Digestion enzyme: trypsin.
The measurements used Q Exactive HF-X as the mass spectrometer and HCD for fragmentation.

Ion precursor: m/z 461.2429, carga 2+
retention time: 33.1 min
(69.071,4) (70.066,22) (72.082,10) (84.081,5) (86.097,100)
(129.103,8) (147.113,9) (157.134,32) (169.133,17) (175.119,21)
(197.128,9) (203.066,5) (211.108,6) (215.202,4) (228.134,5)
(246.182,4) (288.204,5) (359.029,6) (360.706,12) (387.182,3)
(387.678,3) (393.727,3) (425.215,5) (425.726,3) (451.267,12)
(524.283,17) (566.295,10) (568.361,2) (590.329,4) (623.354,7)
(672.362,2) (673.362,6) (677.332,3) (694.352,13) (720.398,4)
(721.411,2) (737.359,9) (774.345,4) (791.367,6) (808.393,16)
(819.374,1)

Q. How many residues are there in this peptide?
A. A total of 7 residues.

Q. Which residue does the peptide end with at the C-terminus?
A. Arginine (R).

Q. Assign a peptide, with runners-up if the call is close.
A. INQDYIR (99%)

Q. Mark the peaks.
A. Imm-L/I (86.097) | y1+ (175.119) | b2-NH3+ (211.108) | b2+ (228.134) | y2+ (288.204) | y3+ (451.267) | y4+ (566.295) | y5-NH3+ (677.332) | y5+ (694.352) | y6-NH3+ (791.367) | y6+ (808.393)

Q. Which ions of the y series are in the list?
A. y1, y2, y3, y4, y5 and y6.